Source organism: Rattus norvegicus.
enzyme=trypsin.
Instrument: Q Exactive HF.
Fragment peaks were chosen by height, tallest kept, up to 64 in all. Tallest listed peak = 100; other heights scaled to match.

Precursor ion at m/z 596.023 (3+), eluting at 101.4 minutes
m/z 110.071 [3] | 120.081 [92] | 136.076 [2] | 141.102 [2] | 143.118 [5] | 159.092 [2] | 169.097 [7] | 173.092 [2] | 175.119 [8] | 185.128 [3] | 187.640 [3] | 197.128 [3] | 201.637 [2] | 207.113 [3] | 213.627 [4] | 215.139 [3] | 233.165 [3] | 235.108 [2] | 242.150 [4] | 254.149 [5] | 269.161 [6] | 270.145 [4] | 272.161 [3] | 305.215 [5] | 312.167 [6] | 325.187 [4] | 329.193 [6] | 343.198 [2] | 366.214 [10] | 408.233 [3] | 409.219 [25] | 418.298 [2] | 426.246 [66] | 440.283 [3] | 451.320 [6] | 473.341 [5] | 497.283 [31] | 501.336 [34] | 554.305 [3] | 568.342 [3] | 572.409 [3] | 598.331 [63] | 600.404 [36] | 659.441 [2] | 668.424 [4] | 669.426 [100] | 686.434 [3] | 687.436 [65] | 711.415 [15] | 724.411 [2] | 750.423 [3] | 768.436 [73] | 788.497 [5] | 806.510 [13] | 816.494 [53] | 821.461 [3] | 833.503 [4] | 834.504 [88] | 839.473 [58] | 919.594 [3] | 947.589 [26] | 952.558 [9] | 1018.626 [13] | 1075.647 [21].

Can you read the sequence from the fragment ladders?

Taking the precursor at m/z 596.023 with its charge of 3+, we get a neutral mass of 1785.047 Da.

y series, C-terminal end first, starting from the mass of water plus a proton (19.018):
y1 175.119: +156.101 = R
y3 329.193: +154.074 = possibly G + P
y4 426.246: +97.053 = P
y5 497.283: +71.037 = A
y6 598.331: +101.048 = T
y7 711.415: +113.084 = L/I
y8 768.436: +57.021 = G
y9 839.473: +71.037 = A
y10 952.558: +113.085 = L/I
From the end of the y ladder to the whole peptide (MH+): 833.50 = residues left unassigned

For the b series, read from the N-terminus and start from a proton (1.007):
b2 501.336: +500.329 = possibly P + V, after taking off the terminal +304.21
b3 600.404: +99.068 = V
b4 687.436: +87.032 = S
b5 834.504: +147.068 = F
b6 947.589: +113.085 = L/I
b7 1018.626: +71.037 = A
b8 1075.647: +57.021 = G

Putting the steps together: [500.329 Da]VSFLAGLTAP[154.074 Da]R. This is not a full sequence. I and L are not distinguished.

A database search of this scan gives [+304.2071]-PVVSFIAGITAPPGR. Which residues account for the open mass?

The gap of 500.329 is [+304.2071]-PV, calculated 500.328.
The gap of 154.074 is PG, calculated 154.074.
Calculated mass 1785.047 Da; observed 1785.047 Da.

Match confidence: confident
Fragment ions: {"b4-H2O": 669.43, "imm F": 120.08, "b5": 834.50, "y8": 768.44, "y4": 426.25, "b4": 687.44, "y6": 598.33, "y9": 839.47, "b5-H2O": 816.49, "b3": 600.40, "b2": 501.34, "y5": 497.28, "b6": 947.59, "y4-NH3": 409.22, "b8": 1075.65, "y7": 711.42, "a5": 806.51, "b7": 1018.63, "y10": 952.56, "y1": 175.12, "AP internal": 169.10, "y3": 329.19, "y3-NH3": 312.17, "cleaved tag": 305.22, "GIT-H2O internal": 254.15, "a2": 473.34, "TAP internal": 270.15, "y4 2+": 213.63, "IAG internal": 242.15, "y8-H2O": 750.42, "GIT internal": 272.16, "SF-CO internal": 207.11, "a3": 572.41, "a6": 919.59, "y4-H2O": 408.23, "y9-H2O": 821.46, "IA internal": 185.13, "IT internal": 215.14, "IT-H2O internal": 197.13, "SF internal": 235.11, "AP-CO internal": 141.10, "TA internal": 173.09, "a4": 659.44, "AGIT internal": 343.20}